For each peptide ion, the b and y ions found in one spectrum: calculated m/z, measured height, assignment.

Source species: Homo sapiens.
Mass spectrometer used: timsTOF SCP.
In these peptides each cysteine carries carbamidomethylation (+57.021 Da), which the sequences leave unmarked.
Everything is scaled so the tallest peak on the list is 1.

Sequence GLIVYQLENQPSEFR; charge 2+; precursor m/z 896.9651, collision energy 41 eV
284.197  0.77 <b3>
322.187  0.79 <y2>
383.265  0.82 <b4>
538.262  0.68 <y4>
546.329  0.89 <b5>
635.315  0.94 <y5>
674.387  0.59 <b6>
763.373  0.51 <y6>
787.471  0.33 <b7>
877.416  0.86 <y7>
916.514  0.55 <b8>
1006.459  1.00 <y8>
1030.557  0.60 <b9>
1119.543  0.70 <y9>
1158.615  0.65 <b10>
1247.601  0.24 <y10>

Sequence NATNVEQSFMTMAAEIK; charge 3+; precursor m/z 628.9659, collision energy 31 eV
260.197  0.44 <y2>
287.135  0.42 <b3>
389.239  0.50 <y3>
401.178  0.56 <b4>
447.725  0.63 <y8 2+>
460.277  0.60 <y4>
500.246  1.00 <b5>
531.314  0.57 <y5>
628.804  0.53 <y11 2+>
629.289  0.50 <b6>
662.354  0.77 <y6>
757.348  0.32 <b7>
763.402  0.43 <y7>
844.380  0.25 <b8>
894.442  0.50 <y8>
991.448  0.29 <b9>
1041.511  0.37 <y9>
1122.488  0.57 <b10>
1128.543  0.57 <y10>

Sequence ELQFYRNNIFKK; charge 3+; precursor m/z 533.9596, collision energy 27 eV
422.276  0.70 <y3>
460.277  1.00 <y7 2+>
615.343  0.77 <y9 2+>
679.372  0.89 <y10 2+>
763.446  0.35 <y6>

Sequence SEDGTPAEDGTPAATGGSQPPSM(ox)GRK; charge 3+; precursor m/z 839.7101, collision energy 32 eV
332.109  0.35 <b3>
389.130  0.42 <b4>
490.178  1.00 <b5>
645.317  0.33 <y13 2+>
658.268  0.44 <b7>
729.362  0.67 <y15 2+>
779.886  0.60 <y16 2+>
787.310  0.27 <b8>
788.408  0.27 <y7>
808.396  0.35 <y17 2+>
865.910  0.42 <y18 2+>
930.431  0.61 <y19 2+>
965.950  0.48 <y20 2+>
1014.476  0.51 <y21 2+>
1060.406  0.13 <b11>
1065.000  0.46 <y22 2+>
1093.511  0.72 <y23 2+>
1151.024  0.40 <y24 2+>

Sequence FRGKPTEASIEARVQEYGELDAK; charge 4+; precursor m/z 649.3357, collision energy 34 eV
333.177  0.76 <y3>
361.198  0.47 <b3>
487.756  0.53 <b9 2+>
489.293  0.14 <b4>
526.748  1.00 <y9 2+>
608.820  0.29 <b11 2+>
632.325  0.51 <y6>
722.389  0.59 <b13 2+>
754.373  0.70 <y13 2+>
810.915  0.07 <y14 2+>
816.436  0.29 <b7>
835.952  0.42 <b15 2+>
854.431  0.57 <y15 2+>
887.473  0.47 <b8>
900.474  0.42 <b16 2+>
954.471  0.62 <y17 2+>
974.505  0.54 <b9>
1010.516  0.05 <b18 2+>
1087.589  0.34 <b10>